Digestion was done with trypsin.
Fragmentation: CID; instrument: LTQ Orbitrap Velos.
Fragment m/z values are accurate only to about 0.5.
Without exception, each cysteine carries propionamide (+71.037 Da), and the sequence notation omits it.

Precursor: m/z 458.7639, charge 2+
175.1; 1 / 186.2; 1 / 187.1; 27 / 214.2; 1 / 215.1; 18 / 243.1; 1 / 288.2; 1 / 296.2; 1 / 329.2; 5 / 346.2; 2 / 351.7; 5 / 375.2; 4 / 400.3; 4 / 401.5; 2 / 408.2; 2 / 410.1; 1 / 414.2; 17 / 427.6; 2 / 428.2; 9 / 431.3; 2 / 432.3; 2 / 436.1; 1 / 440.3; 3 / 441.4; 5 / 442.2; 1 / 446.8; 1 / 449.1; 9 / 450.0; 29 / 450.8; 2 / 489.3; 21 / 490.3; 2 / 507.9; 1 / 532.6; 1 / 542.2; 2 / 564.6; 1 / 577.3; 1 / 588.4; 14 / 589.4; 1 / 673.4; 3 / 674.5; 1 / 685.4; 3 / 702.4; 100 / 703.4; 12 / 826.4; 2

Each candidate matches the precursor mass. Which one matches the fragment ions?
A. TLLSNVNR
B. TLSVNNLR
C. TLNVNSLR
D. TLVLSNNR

Choice C (TLNVNSLR). b and y ions matched to peaks: 6 for A, 7 for B, 12 for C and 7 for D.

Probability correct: 99%
Fragment ions:
| m/z | ion |
|---|---|
| 187.1 | a2 |
| 215.1 | b2 |
| 329.2 | b3 |
| 351.7 | y6^2 |
| 375.2 | y3 |
| 400.3 | a4 |
| 408.2 | y7^2 |
| 428.2 | b4 |
| 450.0 | precursor-18^2 |
| 489.3 | y4 |
| 490.3 | y4+i |
| 588.4 | y5 |
| 589.4 | y5+i |
| 685.4 | y6-17 |
| 702.4 | y6 |
| 703.4 | y6+i |